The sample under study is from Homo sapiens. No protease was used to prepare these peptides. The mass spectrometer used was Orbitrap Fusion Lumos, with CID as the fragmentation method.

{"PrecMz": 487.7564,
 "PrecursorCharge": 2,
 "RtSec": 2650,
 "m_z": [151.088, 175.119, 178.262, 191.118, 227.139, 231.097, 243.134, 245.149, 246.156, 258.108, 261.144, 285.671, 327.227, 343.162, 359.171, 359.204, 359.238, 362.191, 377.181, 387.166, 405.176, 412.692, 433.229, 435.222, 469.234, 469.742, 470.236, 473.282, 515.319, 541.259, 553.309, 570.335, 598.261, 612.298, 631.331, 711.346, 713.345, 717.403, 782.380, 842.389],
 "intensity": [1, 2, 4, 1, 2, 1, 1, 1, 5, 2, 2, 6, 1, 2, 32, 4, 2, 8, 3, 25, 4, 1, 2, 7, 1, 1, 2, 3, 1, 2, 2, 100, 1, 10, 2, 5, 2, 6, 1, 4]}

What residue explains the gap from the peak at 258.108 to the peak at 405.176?
Subtraction gives 147.068, which matches the residue mass of phenylalanine (F) (147.068).

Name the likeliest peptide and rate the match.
{"EGAFPNLAR": "99%"}

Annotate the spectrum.
y1 175.119, y2 246.156, b3 258.108, y5(2+) 285.671, int. FPN 359.171, y6(2+) 359.204, y3 359.238, a4 377.181, b4-H2O 387.166, b4 405.176, y4 473.282, y5-NH3 553.309, y5 570.335, b6-H2O 598.261, b7-H2O 711.346, y6 717.403, b8-H2O 782.380
Looks chimeric with: VENPTATEI, 2+, precursor 487.25. Ions: y2 261.144, b3 343.162, y3 362.191, y4 433.229, b5 541.259, b6 612.298, y6 631.331, b7 713.345, b8 842.389